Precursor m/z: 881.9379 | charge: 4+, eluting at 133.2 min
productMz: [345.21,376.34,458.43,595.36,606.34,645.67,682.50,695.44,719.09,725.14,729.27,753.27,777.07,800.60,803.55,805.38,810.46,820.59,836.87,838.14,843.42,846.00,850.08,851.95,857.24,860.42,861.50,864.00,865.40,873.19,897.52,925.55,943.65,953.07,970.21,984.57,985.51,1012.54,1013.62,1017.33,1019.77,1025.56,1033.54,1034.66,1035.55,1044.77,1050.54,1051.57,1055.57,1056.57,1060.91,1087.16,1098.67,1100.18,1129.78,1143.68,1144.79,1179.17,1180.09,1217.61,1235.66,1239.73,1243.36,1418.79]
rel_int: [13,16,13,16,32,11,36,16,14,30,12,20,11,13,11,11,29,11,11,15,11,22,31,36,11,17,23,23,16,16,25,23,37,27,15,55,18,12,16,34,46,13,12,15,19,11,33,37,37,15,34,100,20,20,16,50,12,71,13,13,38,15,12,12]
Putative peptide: [TMT6plex]-NITSTDSSYQMYHQSEALALASSQSHLLGR
Reliability: 99%
Competing matches: none
Calculated mass: 3523.7205 Da | Intensity explained: 54% | Cleavages seen: 19 of 29 | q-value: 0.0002 | Protein: Ubiquitin carboxyl-terminal hydrolase 38 (USP38, Q8NB14) | Protein's organism: Homo sapiens | Observed mass: 3523.722 Da | Residues whose order the peaks leave open: N1-D6, Y9-Q10, H13-Q14, L28-R30
Fragment annotation: 345.21 -> y3, 458.43 -> y4, 595.36 -> y5, 682.50 -> y6, 777.07 -> y15^2, 810.46 -> y7, 820.59 -> y16^2, 843.42 -> b6-H2O, 861.50 -> b6, 897.52 -> y8, 943.65 -> b14^2, 953.07 -> y18^2, 984.57 -> y9, 985.51 -> y9 M+1, 1025.56 -> y19-H2O^2, 1034.66 -> y19^2, 1035.55 -> b8, 1051.57 -> b16^2, 1055.57 -> y10, 1056.57 -> y10 M+1, 1060.91 -> b27^3, 1087.16 -> b17^2, 1100.18 -> y20^2, 1143.68 -> b18^2, 1179.17 -> b19^2, 1235.66 -> b20^2, 1239.73 -> y12

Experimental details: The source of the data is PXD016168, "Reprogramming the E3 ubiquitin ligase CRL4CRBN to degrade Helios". Taxonomy: Homo sapiens. Experimental condition: run type: fraction series; strain: Jurkat; material: cells; health: T-cell acute lymphoblastic leukemia cell line; time: 4 hours; tmt channels: vehicle (DMSO) x3, ALV1 1 µM, ALV2 1 µM; fraction: 15. The digestion used trypsin. These are CID spectra acquired on Orbitrap Fusion Lumos. Fragments were measured at unit resolution, so match them within 0.5 m/z.